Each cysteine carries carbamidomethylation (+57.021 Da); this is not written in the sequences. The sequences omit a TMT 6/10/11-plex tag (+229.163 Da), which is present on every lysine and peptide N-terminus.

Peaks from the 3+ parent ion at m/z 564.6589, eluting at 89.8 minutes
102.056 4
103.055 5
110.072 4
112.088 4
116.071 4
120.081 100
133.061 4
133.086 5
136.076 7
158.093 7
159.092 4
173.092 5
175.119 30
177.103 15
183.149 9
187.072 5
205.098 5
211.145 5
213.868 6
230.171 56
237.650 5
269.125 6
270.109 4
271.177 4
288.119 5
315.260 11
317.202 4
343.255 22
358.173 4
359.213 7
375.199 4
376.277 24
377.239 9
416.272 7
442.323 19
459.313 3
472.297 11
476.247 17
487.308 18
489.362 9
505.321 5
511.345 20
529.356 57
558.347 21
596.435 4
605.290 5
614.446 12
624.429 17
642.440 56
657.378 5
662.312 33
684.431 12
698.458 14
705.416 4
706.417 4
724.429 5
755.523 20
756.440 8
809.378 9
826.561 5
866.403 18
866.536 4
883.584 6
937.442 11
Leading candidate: IVSLLAGFGETAER
P(correct): 0.99
Also possible: none found
Chemical formula: C73[13C]4H127N18[15N]O23 | From protein: Legumain (Lgmn, O89017) | Location: 354-367 | Order taken from the database: A12-E13
Ion assignments: 102.06 = immonium E | 112.09 = immonium R-NH3 | 120.08 = immonium F | 158.09 = y1-NH3 | 173.09 = int(TA) | 175.12 = y1 | 177.10 = int(GF-CO) | 187.07 = int(GE) | 205.10 = int(GF) | 230.17 = cleaved tag | 270.11 = int(GET-H2O) | 288.12 = int(GET) | 315.26 = a1 | 343.26 = b1 | 358.17 = y3-NH3 | 375.20 = y3 | 442.32 = b2 | 476.25 = y4 | 511.35 = b3-H2O | 529.36 = b3 | 605.29 = y5 | 614.45 = a4 | 624.43 = b4-H2O | 642.44 = b4 | 662.31 = y6 | 755.52 = b5 | 809.38 = y7 | 826.56 = b6 | 866.40 = y8 | 883.58 = b7 | 937.44 = y9

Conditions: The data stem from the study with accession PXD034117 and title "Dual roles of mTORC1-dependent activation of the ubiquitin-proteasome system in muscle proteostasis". The material is from Mus musculus. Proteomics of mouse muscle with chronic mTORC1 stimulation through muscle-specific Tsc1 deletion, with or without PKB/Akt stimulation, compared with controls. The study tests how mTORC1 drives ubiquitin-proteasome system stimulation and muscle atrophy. The sample: material: skeletal muscle. Digest: trypsin. The data come from Q Exactive HF.